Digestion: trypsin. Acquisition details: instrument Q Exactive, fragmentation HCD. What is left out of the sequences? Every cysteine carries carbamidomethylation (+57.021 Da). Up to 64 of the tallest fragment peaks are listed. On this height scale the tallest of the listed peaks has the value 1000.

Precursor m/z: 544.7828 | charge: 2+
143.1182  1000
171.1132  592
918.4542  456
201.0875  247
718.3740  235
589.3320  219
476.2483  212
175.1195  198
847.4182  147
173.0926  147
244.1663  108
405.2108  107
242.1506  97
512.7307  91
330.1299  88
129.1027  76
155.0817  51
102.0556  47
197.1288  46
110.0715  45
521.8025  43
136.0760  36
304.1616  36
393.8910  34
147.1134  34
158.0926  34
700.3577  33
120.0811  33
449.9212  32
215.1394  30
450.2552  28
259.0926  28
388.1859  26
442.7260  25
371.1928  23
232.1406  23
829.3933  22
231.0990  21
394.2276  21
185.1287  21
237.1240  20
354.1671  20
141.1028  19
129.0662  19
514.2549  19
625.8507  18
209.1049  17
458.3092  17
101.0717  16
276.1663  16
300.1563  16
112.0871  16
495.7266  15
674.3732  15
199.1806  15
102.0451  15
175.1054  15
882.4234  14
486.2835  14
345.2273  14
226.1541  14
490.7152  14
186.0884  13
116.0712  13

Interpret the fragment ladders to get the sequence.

For the precursor at m/z 544.7828 in charge state 2+, the neutral mass is 1087.551 Da.

Here is the y series, read from the C-terminus and starting from water plus a proton (19.018):
y1 175.1195: +156.1017 = R
y2 304.1616: +129.0421 = E
y3 405.2108: +101.0492 = T
y4 476.2483: +71.0375 = A
y5 589.3320: +113.0837 = L/I
y6 718.3740: +129.0420 = E
y7 847.4182: +129.0442 = E
y8 918.4542: +71.0360 = A
The last y ion falls 170.10 short of MH+, which corresponds to possibly A + V, or G + L/I

b ions, from the N-terminus, starting at a proton (1.007):
b2 171.1132: +170.1059 = possibly A + V, or G + L/I
b3 242.1506: +71.0374 = A
b4 371.1928: +129.0422 = E

Combined: <170.1059>AEELATER. These steps give only the mass of each gap. Mass does not tell L from I, so L stands for either.

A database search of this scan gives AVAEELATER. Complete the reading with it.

Gap 170.1059 -> AV (170.106)
Total: 1087.551 Da calculated, 1087.551 Da from the precursor.

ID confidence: very strong
Fragment assignments:
a2 143.1182
b2 171.1132
y8 918.4542
internal-AE 201.0875
y6 718.3740
y5 589.3320
y4 476.2483
y1 175.1195
y7 847.4182
internal-AT 173.0926
y3 405.2108
b3 242.1506
internal-AEE 330.1299
internal-AT-H2O 155.0817
Imm-E 102.0556
y2 304.1616
y1-NH3 158.0926
y6-H2O 700.3577
internal-EE 259.0926
y3-NH3 388.1859
b4 371.1928
internal-TE 231.0990
internal-LA 185.1287
internal-VAE 300.1563
Imm-R-NH3 112.0871